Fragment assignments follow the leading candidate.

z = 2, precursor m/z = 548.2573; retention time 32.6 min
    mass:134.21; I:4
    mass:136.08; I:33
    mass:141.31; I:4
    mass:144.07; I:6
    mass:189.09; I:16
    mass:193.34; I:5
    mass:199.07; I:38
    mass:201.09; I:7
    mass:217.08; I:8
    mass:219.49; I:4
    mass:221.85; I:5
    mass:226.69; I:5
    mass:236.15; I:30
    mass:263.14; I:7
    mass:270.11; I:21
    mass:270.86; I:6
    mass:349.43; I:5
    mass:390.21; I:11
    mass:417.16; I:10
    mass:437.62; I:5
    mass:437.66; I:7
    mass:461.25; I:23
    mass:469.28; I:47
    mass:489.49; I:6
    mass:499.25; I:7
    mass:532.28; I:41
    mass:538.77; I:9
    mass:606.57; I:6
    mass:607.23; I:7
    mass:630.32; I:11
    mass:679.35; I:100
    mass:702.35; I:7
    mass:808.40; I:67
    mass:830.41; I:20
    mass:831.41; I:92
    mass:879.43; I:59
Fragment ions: 390.21 [y3 +NTR] | 461.25 [y4 +A] | 532.28 [y5 +A] | 679.35 [y6 +F] | 808.40 [y7 +E] | 879.43 [y8 +A] | 217.08 [b2 +DT] | 417.16 [b4 +AE] | 199.07 [b2-18] | 270.11 [b3-18] | 189.09 [a2] | 201.09 [internal AE]
Suggested sequence: DTAEFAANTR
Match probability: 0.99
PTMs: none; Elemental formula: C45H70N14O18; Intensity explained: 54%; Precursor neutral mass: 1094.500 Da; Stretches of unproven order: D1-T2, N8-R10

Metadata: The sample derives from Homo sapiens. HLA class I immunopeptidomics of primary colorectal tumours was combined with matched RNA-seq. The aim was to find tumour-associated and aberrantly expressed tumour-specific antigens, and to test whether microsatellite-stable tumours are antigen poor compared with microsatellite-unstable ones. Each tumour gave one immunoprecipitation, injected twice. Sample conditions: material: primary tumor tissue (colon); clinical group: colorectal adenocarcinoma; extract: HLA class I peptides (W6/32 immunoprecipitation). Take into account that no protease digestion was applied to these peptides. Spectra from Orbitrap Ascend.